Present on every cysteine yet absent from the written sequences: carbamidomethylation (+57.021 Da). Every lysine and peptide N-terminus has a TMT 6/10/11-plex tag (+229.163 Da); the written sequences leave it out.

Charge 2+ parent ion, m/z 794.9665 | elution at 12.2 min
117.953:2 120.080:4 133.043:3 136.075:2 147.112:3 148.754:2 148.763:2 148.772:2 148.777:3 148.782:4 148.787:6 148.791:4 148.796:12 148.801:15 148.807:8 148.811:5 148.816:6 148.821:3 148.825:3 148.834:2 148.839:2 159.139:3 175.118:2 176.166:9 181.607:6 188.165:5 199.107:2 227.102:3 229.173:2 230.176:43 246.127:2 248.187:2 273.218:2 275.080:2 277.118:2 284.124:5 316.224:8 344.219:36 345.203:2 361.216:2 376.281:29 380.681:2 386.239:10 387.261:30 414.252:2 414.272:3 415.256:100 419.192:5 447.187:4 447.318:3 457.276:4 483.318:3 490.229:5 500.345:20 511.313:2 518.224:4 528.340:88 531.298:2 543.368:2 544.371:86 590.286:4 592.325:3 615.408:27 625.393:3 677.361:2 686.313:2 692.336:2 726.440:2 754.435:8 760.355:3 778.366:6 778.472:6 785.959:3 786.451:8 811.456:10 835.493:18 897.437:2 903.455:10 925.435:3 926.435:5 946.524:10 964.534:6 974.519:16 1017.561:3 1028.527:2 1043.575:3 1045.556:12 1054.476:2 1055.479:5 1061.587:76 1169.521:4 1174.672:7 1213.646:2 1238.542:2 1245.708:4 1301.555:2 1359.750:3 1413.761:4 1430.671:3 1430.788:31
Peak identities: y_1 376.281; y_2 447.318; y_3 544.371; y_4 615.408; y_5 778.472; y_6 835.493; y_7 964.534; y_8 1061.587; y_8 2+ 531.298; y_9 1174.672; y_10 1245.708; b_1 344.219; b_2 415.256; b_3 528.340; b_4 625.393; b_5 754.435; b_6 811.456; b_7 974.519; b_8 1045.556; b_10 1213.646; y_7-H2O 946.524; y_8-H2O 1043.575; b_3-NH3 511.313; b_8-NH3 1028.527; a_1 316.224; a_2 387.261; a_3 500.345; a_5 726.440; a_8 1017.561; p-H2O 2+ 785.959; p-NH3 2+ 786.451; internal PE-CO 199.107; internal PE 227.102; internal PEG 284.124; internal PEGYA 518.224; Y immonium 136.075
Putative peptide: NALPEGYAPAK
Estimated probability: 99%
Formula: C67[13C]8H119N15[15N]2O20; Calculated monoisotopic mass: 1587.9026 Da; Mass error: +9.9 ppm; Explained intensity: 68%; Observed mass: 1587.918 Da; Order taken from the database: none

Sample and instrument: In terms of species, the sample is from Escherichia coli. Experimental condition: strain: DH5-alpha; material: cell lysate digest; medium: LB broth. Protein digestion was performed with trypsin. Instrument used: Orbitrap Fusion. Fragmentation used: HCD.